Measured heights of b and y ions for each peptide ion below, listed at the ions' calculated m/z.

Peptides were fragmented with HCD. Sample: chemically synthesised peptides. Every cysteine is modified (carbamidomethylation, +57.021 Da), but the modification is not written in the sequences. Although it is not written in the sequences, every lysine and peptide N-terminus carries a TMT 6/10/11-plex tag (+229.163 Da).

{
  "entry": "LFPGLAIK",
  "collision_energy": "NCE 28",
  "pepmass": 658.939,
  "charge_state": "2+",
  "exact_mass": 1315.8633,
  "peaks": [[343.254,59.0,"b1"],[376.276,27.0,"y1"],[414.281,5.0,"y6^2"],[487.815,8.0,"y7^2"],[489.360,12.0,"y2"],[490.323,79.0,"b2"],[560.397,15.0,"y3"],[587.375,2.0,"b3"],[644.397,4.0,"b4"],[673.481,4.0,"y4"],[730.502,11.0,"y5"],[757.481,7.0,"b5"],[827.555,100.0,"y6"],[941.602,10.0,"b7"],[974.624,41.0,"y7"]]
}

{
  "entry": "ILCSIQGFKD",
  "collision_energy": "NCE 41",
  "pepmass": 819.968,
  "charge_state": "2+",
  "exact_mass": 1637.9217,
  "peaks": [[343.254,100.0,"b1"],[456.338,43.0,"b2"],[491.303,29.0,"y2"],[616.369,35.0,"b3"],[638.371,12.0,"y3"],[695.393,33.0,"y4"],[703.401,42.0,"b4"],[753.449,1.0,"b9^2"],[816.485,14.0,"b5"],[823.451,12.0,"y5"],[936.535,6.0,"y6"],[944.544,12.0,"b6"],[1001.565,8.0,"b7"],[1023.567,6.0,"y7"],[1148.634,4.0,"b8"],[1183.598,5.0,"y8"],[1296.682,5.0,"y9"]]
}

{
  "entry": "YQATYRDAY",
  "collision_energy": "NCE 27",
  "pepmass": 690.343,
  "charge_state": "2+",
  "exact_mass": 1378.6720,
  "peaks": [[182.081,15.0,"y1"],[253.118,7.0,"y2"],[393.234,32.0,"b1"],[506.774,35.0,"b6^2"],[521.292,29.0,"b2"],[564.288,100.0,"b7^2"],[592.329,26.0,"b3"],[599.806,28.0,"b8^2"],[687.310,12.0,"y5"],[693.377,45.0,"b4"],[788.357,14.0,"y6"],[856.440,20.0,"b5"],[859.394,26.0,"y7"],[987.453,45.0,"y8"]]
}

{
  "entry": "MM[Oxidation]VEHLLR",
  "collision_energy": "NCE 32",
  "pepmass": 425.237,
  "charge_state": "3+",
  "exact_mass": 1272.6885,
  "peaks": [[175.119,44.0,"y1"],[269.677,68.0,"y4^2"],[288.203,42.0,"y2"],[334.198,8.0,"y5^2"],[361.211,38.0,"b1"],[383.732,3.0,"y6^2"],[401.287,97.0,"y3"],[437.212,14.0,"b5^2"],[457.250,2.0,"y7^2"],[493.754,2.0,"b6^2"],[508.246,53.0,"b2"],[538.346,100.0,"y4"],[607.315,26.0,"b3"],[667.389,31.0,"y5"],[736.357,22.0,"b4"],[766.457,8.0,"y6"],[873.416,2.0,"b5"]]
}

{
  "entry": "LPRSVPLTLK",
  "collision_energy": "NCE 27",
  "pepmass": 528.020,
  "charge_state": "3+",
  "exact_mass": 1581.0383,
  "peaks": [[298.708,43.3,"b3^2"],[342.224,46.7,"b4^2"],[343.254,38.3,"b1"],[376.276,78.3,"y1"],[391.758,68.3,"b5^2"],[400.776,100.0,"y5^2"],[440.284,11.7,"b6^2"],[450.310,10.0,"y6^2"],[489.360,60.0,"y2"],[496.826,50.0,"b7^2"],[547.350,46.7,"b8^2"],[590.407,95.0,"y3"],[603.892,31.7,"b9^2"],[620.403,61.7,"y9^2"],[703.492,16.7,"y4"],[782.509,6.7,"b5"],[800.544,55.0,"y5"],[899.613,6.7,"y6"],[986.645,10.0,"y7"]]
}

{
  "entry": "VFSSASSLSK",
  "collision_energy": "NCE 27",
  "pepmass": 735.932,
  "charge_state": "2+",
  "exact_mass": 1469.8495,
  "peaks": [[329.239,100.0,"b1"],[376.276,23.0,"y1"],[463.308,36.0,"y2"],[476.307,40.0,"b2"],[563.339,34.0,"b3"],[576.392,10.0,"y3"],[650.371,20.0,"b4"],[663.424,22.0,"y4"],[721.408,41.0,"b5"],[750.456,39.0,"y5"],[808.440,16.0,"b6"],[821.493,23.0,"y6"],[895.472,11.0,"b7"],[908.525,21.0,"y7"],[995.557,38.0,"y8"],[1008.556,9.0,"b8"],[1095.588,15.0,"b9"],[1142.625,57.0,"y9"]]
}